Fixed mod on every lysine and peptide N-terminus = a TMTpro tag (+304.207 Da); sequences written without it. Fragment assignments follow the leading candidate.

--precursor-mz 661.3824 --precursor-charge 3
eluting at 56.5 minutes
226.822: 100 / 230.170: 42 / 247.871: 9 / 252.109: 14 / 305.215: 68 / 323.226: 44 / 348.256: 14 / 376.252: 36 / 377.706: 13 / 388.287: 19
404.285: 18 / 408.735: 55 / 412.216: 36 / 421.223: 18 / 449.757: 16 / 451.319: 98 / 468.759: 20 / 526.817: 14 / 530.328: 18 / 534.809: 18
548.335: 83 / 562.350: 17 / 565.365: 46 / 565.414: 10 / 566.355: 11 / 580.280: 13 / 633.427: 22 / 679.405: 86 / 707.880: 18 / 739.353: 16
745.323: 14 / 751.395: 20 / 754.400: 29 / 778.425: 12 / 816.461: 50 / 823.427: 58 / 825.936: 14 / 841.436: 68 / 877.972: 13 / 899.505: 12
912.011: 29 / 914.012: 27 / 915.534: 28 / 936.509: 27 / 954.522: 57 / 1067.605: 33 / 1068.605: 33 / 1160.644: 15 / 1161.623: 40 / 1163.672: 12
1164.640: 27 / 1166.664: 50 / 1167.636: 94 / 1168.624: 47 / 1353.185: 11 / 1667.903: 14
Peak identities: 451.319 is y1 +K; 565.365 is y2 +N; 679.405 is y3 +N; 816.461 is y4 +H; 408.735 is y4^2; 915.534 is y5 +V; 376.252 is b1 +A; 754.400 is b5; 841.436 is b6 +S; 954.522 is b7 +L; 1067.605 is b8 +I; 1166.664 is b9 +V; 548.335 is y2-NH3; 449.757 is y5-NH3^2; 823.427 is b6-H2O; 936.509 is b7-H2O; 348.256 is a1; 252.109 is int HN; 305.215 is tag ion; 1068.605 is b8 isotope
Peptide candidates: {"ASYGASLIVHNNK": 0.99}
Mods: only the fixed ones
Molecular formula: C76[13C]14H146N20[15N]4O25
Calculated mass: 1981.1242 Da
Mass error: +0.6 ppm
Intensity explained: 52%
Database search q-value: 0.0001
Protein: PilZ domain-containing protein (Bd3100, Q6MIQ1)

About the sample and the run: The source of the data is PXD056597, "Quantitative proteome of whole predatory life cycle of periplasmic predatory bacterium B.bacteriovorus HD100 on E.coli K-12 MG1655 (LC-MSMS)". The sample was sourced from Bdellovibrio bacteriovorus HD100. Conditions of this sample: strain: HD100 and K-12 MG1655; material: cell pellet; genotype: wild type; medium: Ca/HEPES buffer. Protein cleavage by trypsin. These spectra were measured on Orbitrap Fusion Lumos.